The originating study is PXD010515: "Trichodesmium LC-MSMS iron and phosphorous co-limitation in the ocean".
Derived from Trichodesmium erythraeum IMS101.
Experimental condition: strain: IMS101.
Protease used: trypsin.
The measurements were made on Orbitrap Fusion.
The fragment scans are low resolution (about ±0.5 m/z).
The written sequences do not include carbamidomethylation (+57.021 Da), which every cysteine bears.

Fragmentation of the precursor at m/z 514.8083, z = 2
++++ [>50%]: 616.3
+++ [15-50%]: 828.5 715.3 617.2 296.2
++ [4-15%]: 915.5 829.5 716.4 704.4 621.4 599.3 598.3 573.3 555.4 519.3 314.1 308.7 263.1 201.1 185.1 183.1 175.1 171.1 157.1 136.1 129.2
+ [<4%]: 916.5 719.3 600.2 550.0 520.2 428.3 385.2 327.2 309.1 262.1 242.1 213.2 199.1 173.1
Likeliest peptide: ISLVPGSLSR - almost certain
Modifications: none | Monoisotopic mass: 1027.6026 Da | Protein: Rqc2 homolog RqcH (rqcH, Q110R4) | Protein positions: 184-193 | Protein's organism: Trichodesmium erythraeum | Order taken from the database: G6-L8
Ion assignments: 175.1: y1, 262.1: y2, 519.3: y5, 616.3: y6, 308.7: y6(2+), 715.3: y7, 828.5: y8, 915.5: y9, 201.1: b2, 314.1: b3, 157.1: y1-H2O, 598.3: y6-H2O, 183.1: b2-H2O, 296.2: b3-H2O, 173.1: a2, 385.2: a4, 617.2: y6 iso1, 716.4: y7 iso1, 829.5: y8 iso1, 916.5: y9 iso1